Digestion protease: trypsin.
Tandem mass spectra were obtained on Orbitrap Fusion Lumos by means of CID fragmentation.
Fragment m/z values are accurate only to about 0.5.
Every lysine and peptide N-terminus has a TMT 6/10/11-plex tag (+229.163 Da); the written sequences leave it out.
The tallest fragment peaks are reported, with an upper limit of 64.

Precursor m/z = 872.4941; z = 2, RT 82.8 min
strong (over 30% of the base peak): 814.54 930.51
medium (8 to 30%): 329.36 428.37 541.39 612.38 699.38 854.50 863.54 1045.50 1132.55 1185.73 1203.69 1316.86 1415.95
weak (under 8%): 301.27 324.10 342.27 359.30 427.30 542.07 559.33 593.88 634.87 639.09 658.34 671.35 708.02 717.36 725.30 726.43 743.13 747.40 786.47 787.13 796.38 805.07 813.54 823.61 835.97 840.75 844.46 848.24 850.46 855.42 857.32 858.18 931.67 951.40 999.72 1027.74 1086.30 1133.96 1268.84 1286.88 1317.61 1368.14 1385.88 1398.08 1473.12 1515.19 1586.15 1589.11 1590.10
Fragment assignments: a1 301.27, b1 329.36, y3-NH3 342.27, y3 359.30, b2 428.37, b3 541.39, y5 559.33, b4 612.38, y6 658.34, b5 699.38, b6-H2O 796.38, b6 814.54, b7-NH3 854.50, precursor-H2O^2 863.54, y9 930.51, y9 13C 931.67, y10 1045.50, y11 1132.55, b10 1185.73, y12 1203.69, b11-H2O 1268.84, b11 1286.88, y13 1316.86, b12 1385.88, y14 1415.95
Candidates, best first:
  VVLASN(+0.98)GSQVTVSPR | 0.95
Formula: C72[13C]4H131N20[15N]O25
Monoisotopic mass: 1742.9730 Da
Mass error: +0.4 ppm
Intensity explained: 80%
Backbone bonds with an ion: 10 of 14
Order not shown by the fragments: G7-Q9, S13-R15